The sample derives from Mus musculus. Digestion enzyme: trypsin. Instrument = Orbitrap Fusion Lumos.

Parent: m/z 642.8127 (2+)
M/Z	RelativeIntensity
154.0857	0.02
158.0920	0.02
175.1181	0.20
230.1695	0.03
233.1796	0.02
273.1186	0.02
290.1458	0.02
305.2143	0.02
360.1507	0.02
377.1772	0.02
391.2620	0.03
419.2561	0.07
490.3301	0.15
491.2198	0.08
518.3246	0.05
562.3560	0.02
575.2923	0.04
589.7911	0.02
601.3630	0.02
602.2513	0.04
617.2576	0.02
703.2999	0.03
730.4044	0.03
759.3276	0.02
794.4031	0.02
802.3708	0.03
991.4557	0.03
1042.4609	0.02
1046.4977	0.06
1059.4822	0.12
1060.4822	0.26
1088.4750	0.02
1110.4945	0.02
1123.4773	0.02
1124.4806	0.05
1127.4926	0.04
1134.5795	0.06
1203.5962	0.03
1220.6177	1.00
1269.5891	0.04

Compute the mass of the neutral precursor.
A neutral mass of 1283.611 Da follows from (m/z − 1.00728) × 2.

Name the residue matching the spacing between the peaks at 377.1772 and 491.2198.
The spacing of 114.0426 matches asparagine (N), whose residue mass is 114.0429.

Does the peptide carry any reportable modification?
Yes, it is modified: a TMTpro tag on the N-terminus and oxidation on M3.

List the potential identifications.
[+304.2071]-NVM[+15.9949]ENSDR [99%]

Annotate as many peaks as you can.
175.1181 -> y1 | 290.1458 -> y2 | 377.1772 -> y3 | 491.2198 -> y4 | 419.2561 -> b1 | 518.3246 -> b2 | 794.4031 -> b4 | 1110.4945 -> b7 | 158.0920 -> y1-NH3 | 273.1186 -> y2-NH3 | 360.1507 -> y3-NH3 | 602.2513 -> y5-H2O | 703.2999 -> y6-CH4SO | 802.3708 -> y7-CH4SO | 601.3630 -> b3-CH4SO | 730.4044 -> b4-CH4SO | 391.2620 -> a1 | 490.3301 -> a2 | 305.2143 -> tag ion

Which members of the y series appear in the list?
y1, y2, y3 and y4.